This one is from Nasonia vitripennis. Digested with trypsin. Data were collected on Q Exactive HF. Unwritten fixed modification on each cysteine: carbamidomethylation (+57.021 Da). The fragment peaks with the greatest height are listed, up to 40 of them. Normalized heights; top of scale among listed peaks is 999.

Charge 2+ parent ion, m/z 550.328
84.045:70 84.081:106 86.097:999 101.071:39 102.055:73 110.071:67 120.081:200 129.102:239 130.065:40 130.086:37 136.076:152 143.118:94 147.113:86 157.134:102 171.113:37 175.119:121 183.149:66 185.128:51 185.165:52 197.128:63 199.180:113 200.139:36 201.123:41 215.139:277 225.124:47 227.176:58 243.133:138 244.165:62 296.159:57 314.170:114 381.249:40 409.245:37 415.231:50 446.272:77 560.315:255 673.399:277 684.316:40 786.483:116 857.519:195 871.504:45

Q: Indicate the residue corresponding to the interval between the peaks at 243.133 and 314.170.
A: Spacing 71.037 -> alanine (A), residue mass 71.037.

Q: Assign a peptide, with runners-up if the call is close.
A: {"ELALLNGTLR": "99%"}

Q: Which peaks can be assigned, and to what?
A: imm(L/I) at 86.097, y6 at 673.399, a2 at 215.139, y5 at 560.315, y8 at 857.519, b2 at 243.133, y1 at 175.119, y7 at 786.483, b3 at 314.170, int(LL-CO) at 199.180, int(LA-CO) at 157.134, y4 at 446.272, a1 at 102.055, imm(E-H2O) at 84.045, int(LL) at 227.176, b3-H2O at 296.159, int(LA) at 185.128, b2-H2O at 225.124, b4-H2O at 409.245

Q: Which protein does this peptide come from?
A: Branchpoint-bridging protein (A0A7M7QAY1), residues 303 to 312.

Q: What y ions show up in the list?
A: y1, y4, y5, y6, y7 and y8.